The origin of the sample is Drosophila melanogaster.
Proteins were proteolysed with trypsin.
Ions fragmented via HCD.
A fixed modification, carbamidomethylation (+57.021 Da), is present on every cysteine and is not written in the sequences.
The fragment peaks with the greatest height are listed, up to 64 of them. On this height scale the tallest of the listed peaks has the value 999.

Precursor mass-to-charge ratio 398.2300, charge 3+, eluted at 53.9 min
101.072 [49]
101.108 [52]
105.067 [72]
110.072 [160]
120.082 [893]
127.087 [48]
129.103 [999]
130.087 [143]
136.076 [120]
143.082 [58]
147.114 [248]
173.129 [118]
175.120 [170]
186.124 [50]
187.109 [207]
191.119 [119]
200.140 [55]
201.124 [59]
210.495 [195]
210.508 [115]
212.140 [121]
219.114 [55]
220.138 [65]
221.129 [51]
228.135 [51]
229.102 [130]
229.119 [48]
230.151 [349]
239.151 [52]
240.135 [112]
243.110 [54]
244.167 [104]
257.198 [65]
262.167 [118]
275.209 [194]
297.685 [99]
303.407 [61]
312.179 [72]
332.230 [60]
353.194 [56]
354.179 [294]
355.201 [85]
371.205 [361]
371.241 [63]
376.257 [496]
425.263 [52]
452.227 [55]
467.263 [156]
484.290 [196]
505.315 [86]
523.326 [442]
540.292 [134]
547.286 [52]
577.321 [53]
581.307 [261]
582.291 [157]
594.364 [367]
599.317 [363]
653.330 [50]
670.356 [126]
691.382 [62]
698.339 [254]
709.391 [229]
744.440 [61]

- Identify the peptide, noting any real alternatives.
  - KQNLDAFTKK 99%

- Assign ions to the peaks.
  147.114  y1
275.209  y2
376.257  y3
523.326  y4
262.167  y4^2+
594.364  y5
297.685  y5^2+
709.391  y6
355.201  y6^2+
371.205  b3
484.290  b4
599.317  b5
670.356  b6
129.103  y1-H2O
130.087  y1-NH3
257.198  y2-H2O
505.315  y4-H2O
691.382  y6-H2O
239.151  b2-H2O
240.135  b2-NH3
353.194  b3-H2O
354.179  b3-NH3
467.263  b4-NH3
581.307  b5-H2O
582.291  b5-NH3
653.330  b6-NH3
101.108  a1
191.119  int AF-CO
200.140  int NL-CO
201.124  int LD-CO
212.140  int TK-H2O
219.114  int AF
228.135  int NL
229.119  int LD
230.151  int TK
243.110  int QN
101.072  imm Q
120.082  imm F

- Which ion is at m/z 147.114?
  m/z 147.114 is y1: the last residue (K), charge 1+.